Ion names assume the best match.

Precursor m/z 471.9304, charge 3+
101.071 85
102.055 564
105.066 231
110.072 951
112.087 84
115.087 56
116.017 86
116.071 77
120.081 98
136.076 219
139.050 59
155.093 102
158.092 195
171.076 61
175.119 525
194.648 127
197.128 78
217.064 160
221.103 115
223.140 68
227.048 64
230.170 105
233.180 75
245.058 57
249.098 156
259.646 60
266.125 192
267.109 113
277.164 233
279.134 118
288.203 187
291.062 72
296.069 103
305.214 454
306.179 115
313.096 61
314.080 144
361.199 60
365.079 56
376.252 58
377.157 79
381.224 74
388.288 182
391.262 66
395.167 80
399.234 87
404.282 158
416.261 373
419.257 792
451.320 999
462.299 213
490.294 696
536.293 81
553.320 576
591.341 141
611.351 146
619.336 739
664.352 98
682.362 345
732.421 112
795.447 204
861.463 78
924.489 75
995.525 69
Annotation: 175.119 y1; 288.203 y2; 416.261 y3; 553.320 y4; 277.164 y4++; 682.362 y5; 795.447 y6; 924.489 y7; 995.525 y8; 419.257 b1; 490.294 b2; 619.336 b3; 732.421 b4; 861.463 b5; 158.092 y1-NH3; 399.234 y3-NH3; 536.293 y4-NH3; 664.352 y5-H2O; 391.262 a1; 462.299 a2; 591.341 a3; 249.098 internal EH-H2O; 266.125 internal HQ; 267.109 internal EH; 377.157 internal EHQ-H2O; 395.167 internal EHQ; 101.071 Q immonium; 102.055 E immonium; 110.072 H immonium; 112.087 R-NH3 immonium; 305.214 whole tag
Match: [TMTpro]-NAELEHQLR (prob. 99%)
Formula: C54[13C]7H101N17[15N]2O19 | Calculated mass: 1412.7697 Da | Precursor mass error: -0.2 ppm | Matched intensity: 67% | Backbone bonds with an ion: 8 of 8 | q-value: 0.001 | Organism: Homo sapiens | Stretches of unproven order: none

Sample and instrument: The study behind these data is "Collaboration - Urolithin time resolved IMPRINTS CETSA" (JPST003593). The biological material was derived from Homo sapiens. Sample conditions: strain: HEK293; material: cells; fraction: 2. Peptides were produced with trypsin as the protease. MS2 spectra: HCD, acquired on Q Exactive.